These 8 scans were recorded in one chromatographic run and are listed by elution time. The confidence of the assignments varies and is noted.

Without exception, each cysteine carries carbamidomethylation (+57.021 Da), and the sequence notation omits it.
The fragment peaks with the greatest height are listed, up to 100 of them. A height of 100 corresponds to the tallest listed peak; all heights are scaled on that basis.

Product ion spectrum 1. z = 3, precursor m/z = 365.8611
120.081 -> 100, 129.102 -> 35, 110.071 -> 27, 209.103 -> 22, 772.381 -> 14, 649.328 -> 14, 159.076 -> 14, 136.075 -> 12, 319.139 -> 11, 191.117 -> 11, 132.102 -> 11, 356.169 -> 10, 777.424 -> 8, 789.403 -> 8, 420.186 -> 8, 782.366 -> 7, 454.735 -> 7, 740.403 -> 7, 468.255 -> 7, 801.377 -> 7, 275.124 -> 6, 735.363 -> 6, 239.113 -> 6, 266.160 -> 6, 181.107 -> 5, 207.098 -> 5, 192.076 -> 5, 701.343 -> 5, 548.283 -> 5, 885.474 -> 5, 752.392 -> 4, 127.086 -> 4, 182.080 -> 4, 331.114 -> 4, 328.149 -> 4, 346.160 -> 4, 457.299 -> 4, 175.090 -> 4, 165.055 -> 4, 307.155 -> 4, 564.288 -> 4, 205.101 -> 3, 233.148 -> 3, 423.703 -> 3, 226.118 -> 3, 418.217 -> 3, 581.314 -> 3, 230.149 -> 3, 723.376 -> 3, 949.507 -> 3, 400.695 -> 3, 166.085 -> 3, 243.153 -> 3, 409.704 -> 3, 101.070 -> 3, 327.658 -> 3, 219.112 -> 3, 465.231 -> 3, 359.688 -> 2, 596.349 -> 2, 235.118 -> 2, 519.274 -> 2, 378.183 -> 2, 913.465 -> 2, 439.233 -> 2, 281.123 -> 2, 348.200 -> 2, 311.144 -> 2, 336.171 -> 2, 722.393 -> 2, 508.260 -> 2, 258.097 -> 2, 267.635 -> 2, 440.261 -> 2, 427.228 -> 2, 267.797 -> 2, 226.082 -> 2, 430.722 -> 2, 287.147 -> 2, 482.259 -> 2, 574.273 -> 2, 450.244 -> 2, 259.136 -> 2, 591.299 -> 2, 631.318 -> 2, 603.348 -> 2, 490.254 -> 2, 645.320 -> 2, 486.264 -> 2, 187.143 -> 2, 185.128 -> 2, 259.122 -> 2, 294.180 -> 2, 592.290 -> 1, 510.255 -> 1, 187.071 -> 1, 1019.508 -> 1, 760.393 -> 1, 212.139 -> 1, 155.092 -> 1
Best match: FAHHKNQTL
Probability: 0.99
Mass error: -0.6 ppm
Bonds covered: 6 of 8
Order taken from the database: F1-A2, K5-N6
Ions assigned:
- 101.07: imm. Q
- 110.07: imm. H
- 120.08: imm. F
- 132.10: y(1)
- 191.12: a(2)
- 219.11: b(2)
- 233.15: y(2)
- 346.16: internal-AHH
- 356.17: b(3)
- 423.70: b(7)-NH3++
- 430.72: y(7)-NH3++
- 439.23: y(7)++
- 508.26: internal-HKNQ
- 603.35: y(5)
- 722.39: y(6)-H2O
- 723.38: y(6)-NH3
- 735.36: b(6)
- 740.40: y(6)
Probable second peptide in the scan: DAMKTKTHY/3 at m/z 365.51, with y(1) 182.08, b(2) 187.07, y(2) 319.14, y(3) 420.19, y(4) 548.28, y(5) 649.33, y(6) 777.42

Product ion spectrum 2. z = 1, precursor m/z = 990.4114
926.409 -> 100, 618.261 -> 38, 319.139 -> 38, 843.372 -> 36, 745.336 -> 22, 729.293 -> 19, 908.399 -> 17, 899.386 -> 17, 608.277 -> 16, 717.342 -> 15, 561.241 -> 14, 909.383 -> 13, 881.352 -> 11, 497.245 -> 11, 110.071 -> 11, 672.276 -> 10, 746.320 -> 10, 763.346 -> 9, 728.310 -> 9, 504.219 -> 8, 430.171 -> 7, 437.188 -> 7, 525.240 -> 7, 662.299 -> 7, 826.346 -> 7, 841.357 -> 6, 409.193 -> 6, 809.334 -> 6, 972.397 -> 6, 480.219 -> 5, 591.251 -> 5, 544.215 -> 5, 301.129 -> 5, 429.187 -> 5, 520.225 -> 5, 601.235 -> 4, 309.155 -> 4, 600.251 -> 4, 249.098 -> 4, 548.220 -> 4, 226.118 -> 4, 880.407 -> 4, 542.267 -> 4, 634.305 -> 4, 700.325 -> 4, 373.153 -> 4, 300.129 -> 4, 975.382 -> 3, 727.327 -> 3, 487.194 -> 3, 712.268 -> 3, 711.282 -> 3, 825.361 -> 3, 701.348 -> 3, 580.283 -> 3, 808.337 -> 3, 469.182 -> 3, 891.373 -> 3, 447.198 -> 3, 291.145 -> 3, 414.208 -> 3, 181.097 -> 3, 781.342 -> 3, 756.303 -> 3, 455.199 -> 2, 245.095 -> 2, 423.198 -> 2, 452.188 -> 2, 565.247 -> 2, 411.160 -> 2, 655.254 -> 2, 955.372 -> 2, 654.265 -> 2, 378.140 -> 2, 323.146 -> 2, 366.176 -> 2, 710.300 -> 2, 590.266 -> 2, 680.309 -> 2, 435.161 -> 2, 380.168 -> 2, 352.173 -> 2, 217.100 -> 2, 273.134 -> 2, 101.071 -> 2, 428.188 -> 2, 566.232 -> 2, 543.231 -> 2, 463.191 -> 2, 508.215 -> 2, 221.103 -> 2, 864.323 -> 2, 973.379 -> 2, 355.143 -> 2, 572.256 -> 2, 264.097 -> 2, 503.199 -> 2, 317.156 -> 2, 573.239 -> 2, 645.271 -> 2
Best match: M[+15.9949]PQGGGQHY
Probability: 0.99
Mass error: +1.6 ppm
Bonds covered: 8 of 8
Order taken from the database: none
Ions assigned:
- 101.07: imm. Q
- 110.07: imm. H
- 181.10: b(2)-CH4SO
- 217.10: a(2)
- 245.10: b(2)
- 300.13: internal-QGGG
- 301.13: y(2)-H2O
- 309.16: b(3)-CH4SO
- 319.14: y(2)
- 323.15: internal-GQH
- 366.18: b(4)-CH4SO
- 373.15: b(3)
- 380.17: internal-GGQH
- 423.20: b(5)-CH4SO
- 429.19: y(3)-H2O
- 430.17: b(4)
- 447.20: y(3)
- 469.18: b(5)-H2O
- 480.22: b(6)-CH4SO
- 487.19: b(5)
- 504.22: y(4)
- 525.24: internal-PQGGGQ
- 544.22: b(6)
- 561.24: y(5)
- 601.24: y(6)-NH3
- 608.28: b(7)-CH4SO
- 618.26: y(6)
- 654.27: b(7)-H2O
- 655.25: b(7)-NH3
- 672.28: b(7)
- 729.29: y(7)-NH3
- 745.34: b(8)-CH4SO
- 746.32: y(7)
- 781.34: a(8)
- 809.33: b(8)
- 826.35: y(8)-NH3
- 843.37: y(8)
- 926.41: prec-CH4SO
- 972.40: prec-H2O
- 973.38: prec-NH3

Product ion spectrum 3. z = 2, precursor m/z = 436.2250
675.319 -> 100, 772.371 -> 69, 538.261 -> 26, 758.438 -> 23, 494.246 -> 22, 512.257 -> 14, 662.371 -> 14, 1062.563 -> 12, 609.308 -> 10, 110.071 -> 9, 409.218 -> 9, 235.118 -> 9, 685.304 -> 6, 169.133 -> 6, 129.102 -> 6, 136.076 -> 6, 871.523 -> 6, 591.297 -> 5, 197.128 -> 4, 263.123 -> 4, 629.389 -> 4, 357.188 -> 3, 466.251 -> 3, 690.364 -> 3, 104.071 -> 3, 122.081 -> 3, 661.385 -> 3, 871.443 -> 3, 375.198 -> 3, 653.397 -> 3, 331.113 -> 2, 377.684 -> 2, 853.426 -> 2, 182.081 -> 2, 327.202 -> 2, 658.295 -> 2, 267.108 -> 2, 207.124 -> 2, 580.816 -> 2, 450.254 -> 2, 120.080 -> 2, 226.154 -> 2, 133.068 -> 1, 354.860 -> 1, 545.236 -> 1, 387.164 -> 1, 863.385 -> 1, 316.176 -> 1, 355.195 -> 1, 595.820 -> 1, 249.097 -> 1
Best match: unassigned

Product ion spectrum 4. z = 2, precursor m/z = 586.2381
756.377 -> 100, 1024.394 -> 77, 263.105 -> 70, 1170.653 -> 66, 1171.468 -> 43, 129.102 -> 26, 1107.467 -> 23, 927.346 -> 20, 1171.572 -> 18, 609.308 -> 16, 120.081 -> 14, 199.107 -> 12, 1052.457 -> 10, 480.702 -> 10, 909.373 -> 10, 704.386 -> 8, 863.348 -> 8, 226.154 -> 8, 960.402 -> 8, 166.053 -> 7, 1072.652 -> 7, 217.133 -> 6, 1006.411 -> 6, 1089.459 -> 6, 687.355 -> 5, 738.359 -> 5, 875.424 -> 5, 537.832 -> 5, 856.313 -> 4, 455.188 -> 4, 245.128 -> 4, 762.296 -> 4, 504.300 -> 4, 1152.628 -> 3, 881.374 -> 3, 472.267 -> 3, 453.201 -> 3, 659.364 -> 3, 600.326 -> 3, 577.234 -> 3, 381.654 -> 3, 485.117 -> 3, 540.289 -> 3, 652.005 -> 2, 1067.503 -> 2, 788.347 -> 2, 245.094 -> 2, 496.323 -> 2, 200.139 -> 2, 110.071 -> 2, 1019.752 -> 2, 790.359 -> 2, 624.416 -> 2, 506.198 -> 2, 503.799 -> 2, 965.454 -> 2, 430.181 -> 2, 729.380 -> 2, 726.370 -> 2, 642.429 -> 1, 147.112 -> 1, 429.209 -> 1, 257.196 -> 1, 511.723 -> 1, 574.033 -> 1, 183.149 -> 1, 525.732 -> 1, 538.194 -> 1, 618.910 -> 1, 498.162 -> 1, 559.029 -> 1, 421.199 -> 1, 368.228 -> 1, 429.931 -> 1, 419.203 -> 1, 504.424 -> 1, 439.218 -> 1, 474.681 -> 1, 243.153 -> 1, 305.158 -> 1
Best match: unassigned

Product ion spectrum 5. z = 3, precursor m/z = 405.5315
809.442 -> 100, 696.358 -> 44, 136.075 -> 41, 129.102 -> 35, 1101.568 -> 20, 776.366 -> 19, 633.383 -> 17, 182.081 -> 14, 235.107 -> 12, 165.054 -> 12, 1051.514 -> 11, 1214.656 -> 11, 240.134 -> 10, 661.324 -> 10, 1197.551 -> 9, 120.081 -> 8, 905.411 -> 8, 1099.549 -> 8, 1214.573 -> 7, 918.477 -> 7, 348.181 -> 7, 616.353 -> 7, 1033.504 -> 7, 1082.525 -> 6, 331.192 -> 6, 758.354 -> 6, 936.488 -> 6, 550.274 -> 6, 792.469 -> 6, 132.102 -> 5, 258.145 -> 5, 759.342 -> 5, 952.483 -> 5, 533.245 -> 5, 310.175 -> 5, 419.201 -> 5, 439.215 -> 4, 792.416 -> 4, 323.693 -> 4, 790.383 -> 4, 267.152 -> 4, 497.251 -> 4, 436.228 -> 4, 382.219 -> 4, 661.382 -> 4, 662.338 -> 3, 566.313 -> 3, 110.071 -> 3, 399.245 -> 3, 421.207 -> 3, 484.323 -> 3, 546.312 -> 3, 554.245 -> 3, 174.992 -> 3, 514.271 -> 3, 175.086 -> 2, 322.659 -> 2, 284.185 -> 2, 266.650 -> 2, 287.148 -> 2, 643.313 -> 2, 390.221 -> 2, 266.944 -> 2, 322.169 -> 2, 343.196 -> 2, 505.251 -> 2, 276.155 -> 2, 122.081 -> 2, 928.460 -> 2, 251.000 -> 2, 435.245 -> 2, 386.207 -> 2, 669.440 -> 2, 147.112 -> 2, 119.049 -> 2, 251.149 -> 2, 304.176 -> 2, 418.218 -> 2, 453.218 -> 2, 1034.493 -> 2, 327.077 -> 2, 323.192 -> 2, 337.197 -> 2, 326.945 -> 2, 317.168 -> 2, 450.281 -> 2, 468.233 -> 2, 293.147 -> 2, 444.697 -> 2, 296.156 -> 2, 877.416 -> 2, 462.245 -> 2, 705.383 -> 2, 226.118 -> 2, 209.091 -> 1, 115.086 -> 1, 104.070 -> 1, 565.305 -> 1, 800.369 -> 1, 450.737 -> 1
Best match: DFRNKDEKY
Probability: 0.99
Mass error: -0.1 ppm
Bonds covered: 8 of 8
Order taken from the database: none
Ions assigned:
- 120.08: imm. F
- 136.08: imm. Y
- 182.08: y(1)
- 235.11: a(2)
- 293.15: y(2)-NH3
- 310.18: y(2)
- 322.17: b(5)-H2O++
- 322.66: b(5)-NH3++
- 399.25: internal-RNK
- 418.22: internal-FRN
- 419.20: b(3)
- 421.21: y(3)-H2O
- 439.22: y(3)
- 444.70: b(7)-NH3++
- 468.23: y(7)-NH3++
- 505.25: a(4)
- 514.27: internal-RNKD
- 533.25: b(4)
- 546.31: internal-FRNK
- 550.27: y(8)++
- 554.25: y(4)
- 758.35: b(6)-H2O
- 759.34: b(6)-NH3
- 776.37: b(6)
- 877.42: a(7)
- 905.41: b(7)
- 952.48: y(7)
- 1033.50: b(8)
- 1082.53: y(8)-NH3
- 1099.55: y(8)
- 1214.57: prec

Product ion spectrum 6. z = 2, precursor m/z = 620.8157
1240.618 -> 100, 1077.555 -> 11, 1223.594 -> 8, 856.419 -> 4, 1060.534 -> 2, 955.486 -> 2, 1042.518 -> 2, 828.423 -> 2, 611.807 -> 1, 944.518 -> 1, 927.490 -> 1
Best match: YPRRYHVSY
Probability: 0.60
Ions assigned:
- 611.81: prec-H2O++
- 856.42: b(6)-NH3
- 955.49: b(7)-NH3
- 1042.52: b(8)-NH3
- 1060.53: y(8)-NH3
- 1077.56: y(8)
- 1240.62: prec

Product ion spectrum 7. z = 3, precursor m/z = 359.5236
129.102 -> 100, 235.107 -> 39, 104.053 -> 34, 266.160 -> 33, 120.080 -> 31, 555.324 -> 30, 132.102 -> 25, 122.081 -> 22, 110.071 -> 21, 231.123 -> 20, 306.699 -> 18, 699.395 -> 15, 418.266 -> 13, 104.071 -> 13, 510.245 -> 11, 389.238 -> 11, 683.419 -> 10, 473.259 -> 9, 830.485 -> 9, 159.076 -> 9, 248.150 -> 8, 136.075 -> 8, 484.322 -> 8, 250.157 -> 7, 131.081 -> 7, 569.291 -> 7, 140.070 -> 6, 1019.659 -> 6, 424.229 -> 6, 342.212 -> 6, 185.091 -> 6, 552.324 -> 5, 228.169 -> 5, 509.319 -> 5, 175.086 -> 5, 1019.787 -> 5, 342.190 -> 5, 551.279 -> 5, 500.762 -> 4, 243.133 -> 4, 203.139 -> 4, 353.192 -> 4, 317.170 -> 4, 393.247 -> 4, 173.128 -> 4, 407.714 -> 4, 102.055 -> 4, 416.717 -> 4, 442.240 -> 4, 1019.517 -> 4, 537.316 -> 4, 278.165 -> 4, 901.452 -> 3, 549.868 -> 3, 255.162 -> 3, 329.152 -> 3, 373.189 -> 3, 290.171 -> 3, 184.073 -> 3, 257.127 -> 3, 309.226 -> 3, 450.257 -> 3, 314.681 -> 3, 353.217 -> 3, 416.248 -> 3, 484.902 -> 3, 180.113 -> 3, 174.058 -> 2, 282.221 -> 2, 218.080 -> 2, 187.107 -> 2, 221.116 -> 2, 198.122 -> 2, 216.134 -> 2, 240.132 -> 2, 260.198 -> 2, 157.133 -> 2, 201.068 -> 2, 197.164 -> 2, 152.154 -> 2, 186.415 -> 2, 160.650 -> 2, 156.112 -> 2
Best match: MDFKHKSAL
Probability: 0.99
Mass error: +0.5 ppm
Bonds covered: 8 of 8
Order taken from the database: none
Ions assigned:
- 104.05: imm. M
- 110.07: imm. H
- 120.08: imm. F
- 132.10: y(1)
- 203.14: y(2)
- 278.17: y(5)++
- 290.17: y(3)
- 342.21: y(6)++
- 353.19: internal-HKS
- 418.27: y(4)
- 424.23: internal-HKSA
- 473.26: y(8)++
- 537.32: y(5)-H2O
- 555.32: y(5)
- 683.42: y(6)
- 830.49: y(7)

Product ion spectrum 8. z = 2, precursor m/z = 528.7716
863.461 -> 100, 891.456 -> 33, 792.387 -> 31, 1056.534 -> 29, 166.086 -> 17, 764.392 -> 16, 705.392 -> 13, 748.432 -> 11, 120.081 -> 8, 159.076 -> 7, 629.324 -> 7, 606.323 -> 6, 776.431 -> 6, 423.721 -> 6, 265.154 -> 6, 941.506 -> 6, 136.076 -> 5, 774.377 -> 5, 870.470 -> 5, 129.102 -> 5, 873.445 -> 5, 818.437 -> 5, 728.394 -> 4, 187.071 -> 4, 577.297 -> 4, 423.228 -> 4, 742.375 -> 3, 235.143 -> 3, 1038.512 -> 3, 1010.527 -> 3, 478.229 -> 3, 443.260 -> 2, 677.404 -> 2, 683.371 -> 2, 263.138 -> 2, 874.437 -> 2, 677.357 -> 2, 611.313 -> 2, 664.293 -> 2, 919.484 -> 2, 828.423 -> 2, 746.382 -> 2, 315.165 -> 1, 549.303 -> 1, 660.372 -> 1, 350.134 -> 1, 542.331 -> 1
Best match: DAKKGEYVF
Probability: 0.99
Mass error: -0.1 ppm
Bonds covered: 7 of 8
Order taken from the database: G5-E6
Ions assigned:
- 120.08: imm. F
- 136.08: imm. Y
- 159.08: a(2)
- 166.09: y(1)
- 187.07: b(2)
- 265.15: y(2)
- 315.17: b(3)
- 350.13: internal-GEY
- 443.26: b(4)
- 478.23: internal-KGEY
- 611.31: b(6)-H2O
- 629.32: b(6)
- 742.38: y(6)
- 764.39: a(7)
- 774.38: b(7)-H2O
- 792.39: b(7)
- 863.46: a(8)
- 870.47: y(7)
- 873.45: b(8)-H2O
- 874.44: b(8)-NH3
- 891.46: b(8)
- 941.51: y(8)
- 1056.53: prec

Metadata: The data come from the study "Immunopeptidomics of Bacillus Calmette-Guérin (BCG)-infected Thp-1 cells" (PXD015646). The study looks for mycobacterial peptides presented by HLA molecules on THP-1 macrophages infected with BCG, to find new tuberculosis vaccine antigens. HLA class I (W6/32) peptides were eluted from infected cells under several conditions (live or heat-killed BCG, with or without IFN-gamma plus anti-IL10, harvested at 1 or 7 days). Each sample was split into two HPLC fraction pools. Experimental condition: organism: Homo sapiens infected with Mycobacterium bovis BCG; strain: THP-1; material: macrophage-like cells (PMA-differentiated); treatment: infection with BCG-GFP; extract: HLA class I-bound peptides (W6/32 immunoprecipitation); fraction: pooled odd HPLC fractions. Data were acquired on peptides that had not been treated with a protease. MS instrument: Orbitrap Fusion Lumos.